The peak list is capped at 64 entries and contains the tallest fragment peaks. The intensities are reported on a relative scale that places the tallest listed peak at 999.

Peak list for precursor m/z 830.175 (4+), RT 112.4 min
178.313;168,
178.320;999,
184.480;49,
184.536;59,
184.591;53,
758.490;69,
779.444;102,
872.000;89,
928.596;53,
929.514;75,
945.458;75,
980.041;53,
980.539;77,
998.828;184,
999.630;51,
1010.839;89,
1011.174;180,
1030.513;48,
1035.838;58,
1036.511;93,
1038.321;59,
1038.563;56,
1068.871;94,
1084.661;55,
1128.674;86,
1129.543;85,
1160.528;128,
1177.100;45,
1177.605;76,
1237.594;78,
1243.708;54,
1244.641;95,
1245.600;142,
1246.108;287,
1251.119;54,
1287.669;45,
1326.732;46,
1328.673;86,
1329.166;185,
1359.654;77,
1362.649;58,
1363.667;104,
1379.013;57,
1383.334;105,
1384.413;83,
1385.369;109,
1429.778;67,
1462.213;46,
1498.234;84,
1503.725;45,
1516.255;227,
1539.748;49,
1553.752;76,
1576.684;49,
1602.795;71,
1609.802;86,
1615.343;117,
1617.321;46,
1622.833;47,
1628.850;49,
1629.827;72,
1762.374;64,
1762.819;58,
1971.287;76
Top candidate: AVTSILRVAAEDWKKGDTFSC[+57.0215]M[+15.9949]VGHEALPL [very likely]
Monoisotopic mass: 3316.6584 Da
Bond coverage: 14 of 29
Order not shown by the fragments: A1-T3, S4-R7, V8-A9, K15-G16, F19-C21, M22-G24, H25-L28, P29-L30
Fragment assignments:
1576.684	z14
945.458	z17(2+)
1160.528	z20(2+)
1010.839	z27(3+)
1030.513	b28(3+)
758.490	c7
928.596	c9
999.630	c10
1128.674	c11
1243.708	c12
1429.778	c13
779.444	c14(2+)
872.000	c16(2+)
929.514	c17(2+)
980.041	c18(2+)
1177.100	c21(2+)
1328.673	c24(2+)
1762.819	z16+1
980.539	c18(2+)+i
1011.174	z27(3+)+i
1177.605	c21(2+)+i
1329.166	c24(2+)+i

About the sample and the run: Material from Homo sapiens was analysed. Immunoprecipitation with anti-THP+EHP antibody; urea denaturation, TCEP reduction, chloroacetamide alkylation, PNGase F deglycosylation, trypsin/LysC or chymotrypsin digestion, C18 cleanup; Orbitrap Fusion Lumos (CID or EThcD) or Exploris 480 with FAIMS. Conditions of this sample: method: Orbitrap Fusion Lumos, chymotrypsin digest, EThcD. Peptides were produced with chymotrypsin as the protease. Fragmentation technique: EThcD.